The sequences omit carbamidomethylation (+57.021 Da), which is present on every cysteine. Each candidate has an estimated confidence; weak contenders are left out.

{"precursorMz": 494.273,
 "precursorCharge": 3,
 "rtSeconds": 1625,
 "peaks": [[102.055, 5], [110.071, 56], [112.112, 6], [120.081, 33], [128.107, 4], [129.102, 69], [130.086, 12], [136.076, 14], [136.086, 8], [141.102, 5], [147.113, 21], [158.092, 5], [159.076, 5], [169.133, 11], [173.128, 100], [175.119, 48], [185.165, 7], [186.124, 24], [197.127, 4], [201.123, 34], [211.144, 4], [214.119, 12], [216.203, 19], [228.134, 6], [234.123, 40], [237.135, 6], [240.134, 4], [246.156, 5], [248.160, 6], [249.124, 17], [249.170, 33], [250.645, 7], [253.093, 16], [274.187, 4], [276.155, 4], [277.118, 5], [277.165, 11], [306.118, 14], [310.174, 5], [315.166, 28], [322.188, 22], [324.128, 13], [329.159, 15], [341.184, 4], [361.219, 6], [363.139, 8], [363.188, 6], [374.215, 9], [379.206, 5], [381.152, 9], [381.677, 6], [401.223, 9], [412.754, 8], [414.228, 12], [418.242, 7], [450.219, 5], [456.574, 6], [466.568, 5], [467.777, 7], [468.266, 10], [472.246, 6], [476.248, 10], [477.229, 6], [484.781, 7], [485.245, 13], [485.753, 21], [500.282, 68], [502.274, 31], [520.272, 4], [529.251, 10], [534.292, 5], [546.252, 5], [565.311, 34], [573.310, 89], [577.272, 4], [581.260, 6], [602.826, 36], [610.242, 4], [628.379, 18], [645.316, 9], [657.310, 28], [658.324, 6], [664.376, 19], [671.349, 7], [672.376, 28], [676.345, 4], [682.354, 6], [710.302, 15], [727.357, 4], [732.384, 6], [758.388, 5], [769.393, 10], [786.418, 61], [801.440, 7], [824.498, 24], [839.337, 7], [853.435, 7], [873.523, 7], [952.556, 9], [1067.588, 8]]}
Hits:
  (+26)-IHHDQPVKPLDR (confidence 0.75)
  something else (confidence 0.25)
Precursor neutral mass: 1479.797 Da
Peaks accounted for:
110.071,H immonium
112.112,a1
158.092,y1-17
175.119,y1
249.170,a2
250.645,y4(2+)
277.165,b2
329.159,b5(2+)
381.152,int HDQ
412.754,y7(2+)
414.228,b3
467.777,y8-18(2+)
468.266,y8-17(2+)
500.282,y4
529.251,b4
534.292,y9(2+)
602.826,y10(2+)
628.379,y5
657.310,b5
671.349,y11(2+)
824.498,y7
853.435,b7
952.556,y8
1067.588,y9

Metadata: The origin of the sample is Mus musculus. Conditions of this sample: strain: C57BL/6; material: jejunum enterocytes. Enzyme used for proteolysis: trypsin. These are HCD spectra.